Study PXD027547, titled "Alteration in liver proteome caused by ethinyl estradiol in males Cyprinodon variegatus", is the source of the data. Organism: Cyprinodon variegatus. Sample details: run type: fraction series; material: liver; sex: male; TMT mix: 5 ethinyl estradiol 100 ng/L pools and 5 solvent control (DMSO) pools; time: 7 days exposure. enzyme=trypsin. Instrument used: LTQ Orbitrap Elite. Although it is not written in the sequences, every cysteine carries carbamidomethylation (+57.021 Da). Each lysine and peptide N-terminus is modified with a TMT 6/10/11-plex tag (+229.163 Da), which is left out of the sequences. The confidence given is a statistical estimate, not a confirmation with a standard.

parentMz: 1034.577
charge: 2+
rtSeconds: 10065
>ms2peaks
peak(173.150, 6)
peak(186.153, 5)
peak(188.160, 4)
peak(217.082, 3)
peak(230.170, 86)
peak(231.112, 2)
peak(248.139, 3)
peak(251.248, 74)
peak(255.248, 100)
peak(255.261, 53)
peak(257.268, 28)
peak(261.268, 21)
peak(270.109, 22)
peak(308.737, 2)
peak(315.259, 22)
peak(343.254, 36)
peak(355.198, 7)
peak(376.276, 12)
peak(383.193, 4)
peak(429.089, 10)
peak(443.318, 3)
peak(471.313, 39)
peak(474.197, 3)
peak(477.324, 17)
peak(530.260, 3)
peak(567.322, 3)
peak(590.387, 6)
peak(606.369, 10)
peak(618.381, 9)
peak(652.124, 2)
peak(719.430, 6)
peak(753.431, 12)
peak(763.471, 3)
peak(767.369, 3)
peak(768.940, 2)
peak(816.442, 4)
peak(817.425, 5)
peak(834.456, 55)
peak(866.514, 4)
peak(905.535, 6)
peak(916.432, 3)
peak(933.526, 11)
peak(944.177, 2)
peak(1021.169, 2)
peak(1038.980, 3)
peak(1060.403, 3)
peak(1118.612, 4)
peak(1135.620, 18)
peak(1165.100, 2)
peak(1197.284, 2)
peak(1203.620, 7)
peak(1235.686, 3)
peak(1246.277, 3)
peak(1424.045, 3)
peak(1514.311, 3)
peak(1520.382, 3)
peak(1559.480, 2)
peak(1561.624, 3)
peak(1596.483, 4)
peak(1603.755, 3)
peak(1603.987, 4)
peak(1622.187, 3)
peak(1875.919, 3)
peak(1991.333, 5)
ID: LQFTDVPGDIFETK 99%
Elemental formula: C90[13C]8H152N18[15N]2O28
Calculated mass: 2067.1294 Da
Intensity explained: 49%
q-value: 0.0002
Species: Cyprinodon variegatus
Order not shown by the fragments: P7-D9
Explained peaks: y(1) (376.276), y(2) (477.324), y(3) (606.369), y(4) (753.431), y(5) (866.514), y(8) (1135.620), b(1) (343.254), b(2) (471.313), b(3) (618.381), b(4) (719.430), b(5) (834.456), b(6) (933.526), b(5)-H2O (816.442), b(5)-NH3 (817.425), a(1) (315.259), a(2) (443.318), a(3) (590.387), a(6) (905.535), internal PGD (270.109), internal PGDI (383.193), internal PGDIF (530.260), whole tag (230.170)